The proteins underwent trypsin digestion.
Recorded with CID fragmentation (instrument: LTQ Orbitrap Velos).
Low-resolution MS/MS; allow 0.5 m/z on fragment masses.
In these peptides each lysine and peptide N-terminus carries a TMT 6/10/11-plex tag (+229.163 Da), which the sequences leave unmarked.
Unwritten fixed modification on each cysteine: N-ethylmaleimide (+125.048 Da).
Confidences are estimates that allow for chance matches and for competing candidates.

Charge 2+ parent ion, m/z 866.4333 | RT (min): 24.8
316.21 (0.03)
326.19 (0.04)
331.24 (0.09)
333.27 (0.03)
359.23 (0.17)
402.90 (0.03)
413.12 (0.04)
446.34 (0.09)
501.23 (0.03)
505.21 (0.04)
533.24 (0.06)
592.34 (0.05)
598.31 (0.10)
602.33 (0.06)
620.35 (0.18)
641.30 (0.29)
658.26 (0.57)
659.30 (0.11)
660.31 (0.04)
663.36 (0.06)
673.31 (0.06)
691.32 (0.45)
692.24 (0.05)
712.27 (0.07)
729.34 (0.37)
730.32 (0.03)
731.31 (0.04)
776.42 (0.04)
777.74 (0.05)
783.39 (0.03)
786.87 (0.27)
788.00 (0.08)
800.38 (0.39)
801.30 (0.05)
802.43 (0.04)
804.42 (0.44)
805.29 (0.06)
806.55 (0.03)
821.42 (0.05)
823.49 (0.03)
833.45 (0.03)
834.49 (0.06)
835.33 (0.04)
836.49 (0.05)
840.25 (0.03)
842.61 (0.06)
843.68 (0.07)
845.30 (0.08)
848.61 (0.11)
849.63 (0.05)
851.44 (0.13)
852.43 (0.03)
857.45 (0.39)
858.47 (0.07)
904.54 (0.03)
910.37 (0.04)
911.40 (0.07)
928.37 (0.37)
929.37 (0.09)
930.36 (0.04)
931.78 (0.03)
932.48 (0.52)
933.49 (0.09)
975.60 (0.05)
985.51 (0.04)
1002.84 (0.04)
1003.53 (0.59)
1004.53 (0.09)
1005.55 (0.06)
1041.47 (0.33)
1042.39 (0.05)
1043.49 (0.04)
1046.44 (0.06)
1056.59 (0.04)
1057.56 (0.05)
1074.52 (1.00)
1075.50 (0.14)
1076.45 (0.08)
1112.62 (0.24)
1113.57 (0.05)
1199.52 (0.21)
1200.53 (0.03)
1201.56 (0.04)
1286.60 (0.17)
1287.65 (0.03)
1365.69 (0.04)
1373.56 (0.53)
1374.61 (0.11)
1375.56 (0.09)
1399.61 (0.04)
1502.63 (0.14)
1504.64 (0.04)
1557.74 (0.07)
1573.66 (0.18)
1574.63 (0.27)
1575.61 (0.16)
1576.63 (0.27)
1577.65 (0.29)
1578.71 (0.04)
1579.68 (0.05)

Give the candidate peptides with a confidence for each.
ESSSALQAAPCSAR, probability 99%

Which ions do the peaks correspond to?
316.21 y(3)-NH3, 331.24 a(1), 333.27 y(3), 359.23 b(1), 446.34 b(2), 505.21 a(3), 533.24 b(3), 592.34 a(4), 602.33 b(4)-H2O, 620.35 b(4), 641.30 y(5)-NH3, 658.26 y(5), 659.30 y(5) isotope, 663.36 a(5), 673.31 b(5)-H2O, 691.32 b(5), 692.24 b(5) isotope, 712.27 y(6)-NH3, 729.34 y(6), 730.32 y(6) isotope, 776.42 a(6), 783.39 y(7)-NH3, 800.38 y(7), 801.30 y(7) isotope, 804.42 b(6), 805.29 b(6) isotope, 857.45 precursor-H2O++, 910.37 y(8)-H2O, 911.40 y(8)-NH3, 928.37 y(8), 929.37 y(8) isotope, 932.48 b(7), 933.49 b(7) isotope, 985.51 b(8)-H2O, 1003.53 b(8), 1004.53 b(8) isotope, 1041.47 y(9), 1042.39 y(9) isotope, 1056.59 b(9)-H2O, 1057.56 b(9)-NH3, 1074.52 b(9), 1075.50 b(9) isotope, 1112.62 y(10), 1113.57 y(10) isotope, 1199.52 y(11), 1200.53 y(11) isotope, 1286.60 y(12), 1287.65 y(12) isotope, 1373.56 y(13), 1374.61 y(13) isotope, 1399.61 b(11), 1557.74 b(13)

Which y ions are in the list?
y3, y5, y6, y7, y8, y9, y10, y11, y12 and y13.